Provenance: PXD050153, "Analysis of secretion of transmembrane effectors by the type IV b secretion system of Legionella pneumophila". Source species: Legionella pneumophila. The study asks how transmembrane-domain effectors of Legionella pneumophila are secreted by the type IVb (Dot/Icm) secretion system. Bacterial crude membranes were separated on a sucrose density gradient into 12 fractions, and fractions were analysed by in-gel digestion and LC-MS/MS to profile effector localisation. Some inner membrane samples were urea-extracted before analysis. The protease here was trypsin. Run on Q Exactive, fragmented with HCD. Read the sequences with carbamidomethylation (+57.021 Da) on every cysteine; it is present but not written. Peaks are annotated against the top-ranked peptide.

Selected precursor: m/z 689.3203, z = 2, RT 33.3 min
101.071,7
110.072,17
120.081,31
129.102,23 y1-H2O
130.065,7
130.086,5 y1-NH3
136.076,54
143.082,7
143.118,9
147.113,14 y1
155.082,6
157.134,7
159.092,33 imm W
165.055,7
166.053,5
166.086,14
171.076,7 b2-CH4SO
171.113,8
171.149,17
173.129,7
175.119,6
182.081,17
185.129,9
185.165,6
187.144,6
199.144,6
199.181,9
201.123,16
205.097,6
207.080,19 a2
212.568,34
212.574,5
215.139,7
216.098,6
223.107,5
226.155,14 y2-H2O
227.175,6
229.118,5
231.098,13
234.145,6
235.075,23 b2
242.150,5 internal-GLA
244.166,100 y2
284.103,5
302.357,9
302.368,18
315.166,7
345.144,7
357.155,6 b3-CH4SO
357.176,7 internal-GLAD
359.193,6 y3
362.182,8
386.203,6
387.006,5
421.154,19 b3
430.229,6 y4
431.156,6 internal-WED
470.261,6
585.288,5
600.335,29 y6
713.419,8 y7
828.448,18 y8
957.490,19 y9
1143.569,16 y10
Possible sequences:
1. M[Oxidation]SWEDIGLADPK (0.99)
Modifications: oxidation on M1; Formula: C60H92N14O21S; Calculated mass: 1376.6282 Da; Share of listed intensity explained: 46%; Cleavages seen: 9 of 11